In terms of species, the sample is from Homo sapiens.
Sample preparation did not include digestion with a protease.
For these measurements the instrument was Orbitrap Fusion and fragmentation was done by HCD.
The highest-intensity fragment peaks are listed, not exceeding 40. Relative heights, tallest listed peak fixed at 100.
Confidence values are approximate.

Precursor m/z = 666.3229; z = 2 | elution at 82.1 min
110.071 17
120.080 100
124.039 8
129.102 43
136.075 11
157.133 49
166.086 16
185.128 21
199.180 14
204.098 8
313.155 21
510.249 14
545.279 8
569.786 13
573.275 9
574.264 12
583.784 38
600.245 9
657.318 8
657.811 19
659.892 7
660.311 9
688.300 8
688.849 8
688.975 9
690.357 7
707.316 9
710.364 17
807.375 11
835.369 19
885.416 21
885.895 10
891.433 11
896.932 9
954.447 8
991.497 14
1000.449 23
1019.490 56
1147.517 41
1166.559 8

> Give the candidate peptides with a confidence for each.
* ALFDSRSNQFF - confident, 99%

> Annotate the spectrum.
120.08 -> F immonium, 157.13 -> a2, 166.09 -> y1, 185.13 -> b2, 313.16 -> y2, 510.25 -> b9++, 574.26 -> y9++, 583.78 -> b10++, 657.32 -> p-H2O++, 657.81 -> p-NH3++, 690.36 -> b6, 885.42 -> y7, 891.43 -> b8, 991.50 -> a9, 1000.45 -> y8, 1019.49 -> b9, 1147.52 -> y9, 1166.56 -> b10

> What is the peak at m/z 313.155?
Assignment for m/z 313.155: y2, i.e. the last 2 residues (FF), charge 1+.

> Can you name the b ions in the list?
b2, b6, b8, b9 and b10.

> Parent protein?
Cadherin EGF LAG seven-pass G-type receptor 2 (CELSR2, Q9HCU4), residues 222 to 232.

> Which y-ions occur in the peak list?
y1, y2, y7, y8 and y9.